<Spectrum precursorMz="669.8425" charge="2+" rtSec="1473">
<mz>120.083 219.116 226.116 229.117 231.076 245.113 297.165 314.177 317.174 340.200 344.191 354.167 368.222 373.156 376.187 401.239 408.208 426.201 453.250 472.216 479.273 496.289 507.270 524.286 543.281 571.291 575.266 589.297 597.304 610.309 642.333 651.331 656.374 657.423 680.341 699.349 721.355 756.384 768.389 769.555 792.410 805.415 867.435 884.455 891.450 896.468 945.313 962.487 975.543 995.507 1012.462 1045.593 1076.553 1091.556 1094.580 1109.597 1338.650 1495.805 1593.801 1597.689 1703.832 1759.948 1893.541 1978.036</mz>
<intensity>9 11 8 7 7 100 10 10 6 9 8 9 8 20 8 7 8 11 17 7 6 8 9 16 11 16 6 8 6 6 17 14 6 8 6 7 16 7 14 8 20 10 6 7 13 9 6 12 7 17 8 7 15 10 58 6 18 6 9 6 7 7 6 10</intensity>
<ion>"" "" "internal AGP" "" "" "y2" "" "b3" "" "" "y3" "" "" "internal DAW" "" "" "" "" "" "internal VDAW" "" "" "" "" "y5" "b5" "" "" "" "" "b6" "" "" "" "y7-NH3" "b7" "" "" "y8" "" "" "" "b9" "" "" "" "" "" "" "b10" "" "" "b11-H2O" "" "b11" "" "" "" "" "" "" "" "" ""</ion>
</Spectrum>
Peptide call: VVDAWAGPAQVPE (confident)
Cleavages seen: 8 of 12
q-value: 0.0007
Protein: Leukosialin (SPN, P16150)
Observed mass: 1337.670 Da
Order not fixed by the main ion series: V1-D3, A4-W5, P12-E13

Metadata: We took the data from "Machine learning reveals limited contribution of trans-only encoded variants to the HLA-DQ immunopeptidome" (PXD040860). The sample derives from Homo sapiens. Sample conditions: run type: fraction series; strain: IHW09075; material: HLA-homozygous B lymphoblastoid cells; medium: RPMI with 15% fetal bovine serum and sodium pyruvate; extract: HLA-DQ-bound peptides (SPVL3 antibody affinity eluate); fraction: RP-HPLC fraction 21. The peptides were measured without protease digestion. Mass spectrometer: TripleTOF 5600.